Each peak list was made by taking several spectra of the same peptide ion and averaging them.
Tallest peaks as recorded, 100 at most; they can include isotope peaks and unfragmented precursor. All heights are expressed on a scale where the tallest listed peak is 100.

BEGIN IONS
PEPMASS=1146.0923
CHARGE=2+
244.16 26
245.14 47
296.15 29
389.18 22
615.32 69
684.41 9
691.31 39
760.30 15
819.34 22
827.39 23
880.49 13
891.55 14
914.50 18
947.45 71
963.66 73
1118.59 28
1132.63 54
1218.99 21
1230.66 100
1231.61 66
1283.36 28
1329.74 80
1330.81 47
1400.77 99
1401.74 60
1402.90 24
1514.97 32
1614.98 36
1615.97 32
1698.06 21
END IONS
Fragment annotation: 245.14 b2, 760.30 b7-H2O, 891.55 b8, 947.45 y9, 1230.66 y12, 1329.74 y13, 1330.81 y13 isotope, 1400.77 y14, 1401.74 y14 isotope, 1614.98 y16, 1615.97 y16 isotope
Best hit: M[Oxidation]PDVAM[Oxidation]TLAVVALFADGPTAIR - high, 90%
Molecular formula: C101H167N25O31S2
Explained intensity: 49%
Cleavages seen: 6 of 21
Order not fixed by the main ion series: M1-P2, D3-M6, T7-L8, V11-L13, F14-R22

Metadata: organism=Zea mays. Fragmentation mode: HCD. Expect fragment mass errors of up to 0.5 m/z.